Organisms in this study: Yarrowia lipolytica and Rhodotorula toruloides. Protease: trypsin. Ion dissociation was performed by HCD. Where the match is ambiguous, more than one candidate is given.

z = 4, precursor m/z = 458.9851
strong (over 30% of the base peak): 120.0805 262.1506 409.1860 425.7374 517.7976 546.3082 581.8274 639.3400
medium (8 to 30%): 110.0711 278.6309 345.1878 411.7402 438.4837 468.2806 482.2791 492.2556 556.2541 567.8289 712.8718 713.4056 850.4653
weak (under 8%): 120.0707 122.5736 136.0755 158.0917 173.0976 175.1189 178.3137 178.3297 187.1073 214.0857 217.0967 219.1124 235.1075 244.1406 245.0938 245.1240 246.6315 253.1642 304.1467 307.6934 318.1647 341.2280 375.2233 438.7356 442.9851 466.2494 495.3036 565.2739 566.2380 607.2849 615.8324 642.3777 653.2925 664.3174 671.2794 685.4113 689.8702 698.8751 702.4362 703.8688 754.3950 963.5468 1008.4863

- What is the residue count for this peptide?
  17 residues.

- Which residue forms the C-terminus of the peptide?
  It is arginine (R).

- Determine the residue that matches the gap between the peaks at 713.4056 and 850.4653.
  Measured gap 137.0597 versus residue mass 137.0589: a match to histidine (H).

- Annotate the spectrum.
  y(1) = 175.12, y(2) = 262.15, y(3) = 409.19, y(4) = 556.25, y(4) 2+ = 278.63, y(5) = 671.28, b(3) = 341.23, b(5) = 495.30, b(6) = 642.38, b(7) = 713.41, b(8) = 850.47, b(8) 2+ = 425.74, b(9) = 963.55, b(9) 2+ = 482.28, b(10) 2+ = 517.80, b(11) 2+ = 546.31, b(12) 2+ = 581.83, b(13) 2+ = 639.34, b(14) 2+ = 712.87, y(1)-NH3 = 158.09, y(2)-H2O = 244.14, y(2)-NH3 = 245.12, y(2)-H2O 2+ = 122.57, y(3)-CH4SO = 345.19, y(4)-CH4SO = 492.26, y(4)-CH4SO 2+ = 246.63, y(5)-CH4SO = 607.28, b(2)-NH3 = 253.16, b(14)-H2O 2+ = 703.87, a(7) = 685.41, parent-CH4SO 4+ = 442.99, internal-FA = 219.11, Imm-H = 110.07, Imm-F = 120.08

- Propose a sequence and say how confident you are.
  IRAPGFAHLAGADFM[+15.9949]SR
Estimated probability: 0.99

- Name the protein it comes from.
  RHTO0S03e03004g1_1 (RHTO0S_03e03004g, A0A061ARV0, Rhodotorula toruloides), residues 438 to 454; the same sequence is also encoded elsewhere (other genes: 1).

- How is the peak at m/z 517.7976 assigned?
  m/z 517.7976 is assigned as b(10) 2+, that is, the first 10 residues (IRAPGFAHLA), charge 2+.

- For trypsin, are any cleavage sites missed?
  Cleavage did not occur after R2; the total is 1.

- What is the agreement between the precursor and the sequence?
  The error is -2.1 ppm, given a calculated m/z of 458.9861.